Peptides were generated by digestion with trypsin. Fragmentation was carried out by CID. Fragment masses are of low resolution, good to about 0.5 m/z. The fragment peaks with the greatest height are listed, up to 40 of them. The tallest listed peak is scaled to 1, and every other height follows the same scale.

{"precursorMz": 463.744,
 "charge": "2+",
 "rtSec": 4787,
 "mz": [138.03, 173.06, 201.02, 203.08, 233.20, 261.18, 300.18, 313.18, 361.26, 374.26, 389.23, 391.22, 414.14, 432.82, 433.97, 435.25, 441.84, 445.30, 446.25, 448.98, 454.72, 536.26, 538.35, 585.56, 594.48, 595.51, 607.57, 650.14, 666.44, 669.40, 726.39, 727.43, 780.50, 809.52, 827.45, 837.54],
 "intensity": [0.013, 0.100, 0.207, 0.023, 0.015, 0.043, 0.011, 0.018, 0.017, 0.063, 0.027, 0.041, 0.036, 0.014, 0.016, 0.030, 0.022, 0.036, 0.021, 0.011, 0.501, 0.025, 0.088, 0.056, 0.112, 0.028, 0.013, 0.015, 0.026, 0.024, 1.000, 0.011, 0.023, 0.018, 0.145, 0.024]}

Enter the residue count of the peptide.
Peptide length = 8 residues.

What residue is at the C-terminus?
The residue is lysine (K).

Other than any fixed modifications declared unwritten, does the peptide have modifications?
No.

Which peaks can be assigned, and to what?
391.22 (y3), 538.35 (y4), 669.40 (y5), 726.39 (y6), 827.45 (y7), 201.02 (b2), 389.23 (b4), 536.26 (b5), 780.50 (b7), 374.26 (y3-NH3), 173.06 (a2), 454.72 (prec-H2O^2), 727.43 (y6 M+1)

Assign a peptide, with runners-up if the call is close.
VTGMFPFK [very strong, 99%]

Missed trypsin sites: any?
It has none.

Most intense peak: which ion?
m/z 726.39 represents y6, namely the last 6 residues (GMFPFK), charge 1+.

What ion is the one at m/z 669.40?
For m/z 669.40, the assignment is y5: the last 5 residues (MFPFK), charge 1+.

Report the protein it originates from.
Protein translocase subunit SecA (secA, P28366), residues 76 to 83.